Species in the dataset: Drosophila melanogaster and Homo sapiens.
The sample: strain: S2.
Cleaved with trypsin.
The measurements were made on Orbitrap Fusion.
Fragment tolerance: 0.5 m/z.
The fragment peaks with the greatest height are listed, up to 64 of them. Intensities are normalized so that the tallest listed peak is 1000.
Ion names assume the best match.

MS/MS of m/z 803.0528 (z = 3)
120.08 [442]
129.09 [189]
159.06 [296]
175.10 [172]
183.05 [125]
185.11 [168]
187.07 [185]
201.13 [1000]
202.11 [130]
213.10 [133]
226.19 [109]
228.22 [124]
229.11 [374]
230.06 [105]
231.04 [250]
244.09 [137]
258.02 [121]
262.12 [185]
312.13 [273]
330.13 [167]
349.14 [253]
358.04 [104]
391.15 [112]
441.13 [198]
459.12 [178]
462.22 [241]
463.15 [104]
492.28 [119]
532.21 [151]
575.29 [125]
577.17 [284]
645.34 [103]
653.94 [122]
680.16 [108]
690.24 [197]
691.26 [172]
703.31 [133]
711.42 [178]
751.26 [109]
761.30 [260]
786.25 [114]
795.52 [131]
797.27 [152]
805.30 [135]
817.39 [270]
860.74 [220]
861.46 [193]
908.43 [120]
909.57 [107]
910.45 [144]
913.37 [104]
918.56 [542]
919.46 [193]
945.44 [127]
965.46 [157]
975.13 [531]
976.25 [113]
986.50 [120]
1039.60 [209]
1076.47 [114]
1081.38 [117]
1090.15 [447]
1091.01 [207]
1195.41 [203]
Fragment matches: immonium W 159.06; y1 175.10; a2 201.13; b2 229.11; y2-H2O 244.09; y2 262.12; b3-H2O 312.13; b3 330.13; y3 349.14; b4-H2O 441.13; b4 459.12; y4 462.22; y5 575.29; y11^2 653.94; y6 703.31; y12^2 711.42; p-H2O^3 797.27; y7 817.39; y15^2 918.56; y8 945.44; y16^2 975.13; b8 986.50; y17^2 1039.60; y9 1076.47; y18^2 1090.15
Likeliest peptide: DLTELDLWDDDMKNQIISSR
Conf.: 0.99
Formula: C102H163N27O38S; Calculated monoisotopic mass: 2406.1373 Da; Error: -0.3 ppm; Matched intensity: 52%; Bond coverage: 15 of 19; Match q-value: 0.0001; Organism: Drosophila melanogaster; Measured neutral mass: 2406.137 Da; Stretches of unproven order: D1-L2, D6-W8